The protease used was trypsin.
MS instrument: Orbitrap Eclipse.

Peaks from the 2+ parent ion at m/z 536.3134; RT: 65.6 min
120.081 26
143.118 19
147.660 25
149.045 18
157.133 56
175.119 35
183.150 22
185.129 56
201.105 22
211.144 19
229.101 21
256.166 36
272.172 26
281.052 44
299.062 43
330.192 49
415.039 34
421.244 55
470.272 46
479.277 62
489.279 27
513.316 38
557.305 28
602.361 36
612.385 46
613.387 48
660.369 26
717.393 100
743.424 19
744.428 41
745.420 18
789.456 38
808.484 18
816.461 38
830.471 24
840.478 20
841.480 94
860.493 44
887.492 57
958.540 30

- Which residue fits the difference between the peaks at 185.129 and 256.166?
  The spacing comes out at 71.037. That corresponds to alanine (A), residue mass 71.037.

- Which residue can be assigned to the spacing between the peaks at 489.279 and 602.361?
  The peaks are 113.082 apart, matching leucine or isoleucine (L/I) with residue mass 113.084.

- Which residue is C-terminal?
  Arginine, R.

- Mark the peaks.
  175.119 -> y1 +R | 489.279 -> y4 +TVN | 602.361 -> y5 +I | 717.393 -> y6 +D | 816.461 -> y7 +V | 887.492 -> y8 +A | 958.540 -> y9 +A | 185.129 -> b2 +LA | 256.166 -> b3 +A | 157.133 -> a2

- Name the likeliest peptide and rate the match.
  * LAAVDITVNR - confident, 99%
Apparently also in the isolation window: NDPMVQIPR, charge 2, m/z 535.28; its peaks: 272.172 -> y2 | 513.316 -> y4 | 612.385 -> y5 | 743.424 -> y6 | 840.478 -> y7